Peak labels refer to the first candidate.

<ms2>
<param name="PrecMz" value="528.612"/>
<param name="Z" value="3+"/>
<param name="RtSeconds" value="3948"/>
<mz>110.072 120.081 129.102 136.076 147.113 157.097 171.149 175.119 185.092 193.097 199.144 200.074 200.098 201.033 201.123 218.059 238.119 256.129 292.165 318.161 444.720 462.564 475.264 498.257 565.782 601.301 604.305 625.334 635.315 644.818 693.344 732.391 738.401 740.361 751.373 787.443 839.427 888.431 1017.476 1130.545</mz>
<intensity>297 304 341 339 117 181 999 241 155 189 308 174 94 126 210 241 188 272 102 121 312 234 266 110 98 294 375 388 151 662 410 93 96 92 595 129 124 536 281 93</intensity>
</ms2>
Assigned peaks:
175.119: y1
475.264: y4
604.305: y5
751.373: y6
888.431: y7
444.720: y7^2
1017.476: y8
565.782: y9^2
601.301: y10^2
644.818: y11^2
693.344: y12^2
462.564: y12^3
199.144: b2
171.149: a2
157.097: int. PS-28
185.092: int. PS
238.119: int. PSA-18
256.129: int. PSA
498.257: int. PSALE
635.315: int. PSALEH
110.072: immonium H
120.081: immonium F
Matches:
#1 VVPSALEHFETAQR (confidence 0.99)
PTMs: none; Monoisotopic mass: 1582.8104 Da; Explained intensity: 70%; Cleavages seen: 10 of 13; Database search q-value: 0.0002; Source protein: Uncharacterized protein (GEV33_011200, A0A8J6HC23); Protein positions: 1136-1149

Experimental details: The sample was taken from Tenebrio molitor. Experimental condition: material: ovary; time: 1 days post-eclosion. Proteolytic enzyme: trypsin. Fragment spectra were generated by HCD and measured on Q Exactive HF.